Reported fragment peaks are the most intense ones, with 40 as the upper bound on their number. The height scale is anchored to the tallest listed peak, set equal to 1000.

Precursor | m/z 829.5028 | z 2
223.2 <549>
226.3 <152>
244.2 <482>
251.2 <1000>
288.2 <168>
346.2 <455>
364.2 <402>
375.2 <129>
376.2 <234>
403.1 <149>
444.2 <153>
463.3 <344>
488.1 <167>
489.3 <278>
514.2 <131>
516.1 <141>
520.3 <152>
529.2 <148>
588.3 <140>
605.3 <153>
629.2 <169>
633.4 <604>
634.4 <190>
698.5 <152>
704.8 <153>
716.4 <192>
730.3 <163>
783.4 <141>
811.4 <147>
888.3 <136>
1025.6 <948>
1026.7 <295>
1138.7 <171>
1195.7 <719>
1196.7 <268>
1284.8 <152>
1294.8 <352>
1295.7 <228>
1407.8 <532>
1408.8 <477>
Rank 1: HLLVGLPSGNILSLPK (0.99)
PTMs: none
Mass error: -1.0 ppm
Source protein: ER membrane protein complex subunit 1 (emc1, A0A8M9PDY1)
Residues: 831-846
Neutral mass: 1656.991 Da
Residues whose order the peaks leave open: H1-L2, S8-L12, S13-L14, P15-K16
Explained peaks: 251.2 = b(2); 1025.6 = y(10); 1195.7 = y(12); 633.4 = b(6); 223.2 = a(2); 1407.8 = y(14); 244.2 = y(2); 1408.8 = y(14)+i; 346.2 = b(3)-H2O; 364.2 = b(3); 1294.8 = y(13); 463.3 = b(4); 1026.7 = y(10)+i; 1196.7 = y(12)+i; 1295.7 = y(13)+i; 634.4 = b(6)+i; 1138.7 = y(11); 730.3 = b(7); 605.3 = a(6); 444.2 = y(4); 520.3 = b(5); 1284.8 = b(13)-NH3

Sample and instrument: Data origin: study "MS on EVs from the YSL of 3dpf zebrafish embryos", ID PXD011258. Derived from Danio rerio. Experimental condition: material: extracellular vesicles. The proteins had been digested by trypsin. Fragmentation by HCD; spectra measured on LTQ Orbitrap. Expect fragment mass errors of up to 0.5 m/z.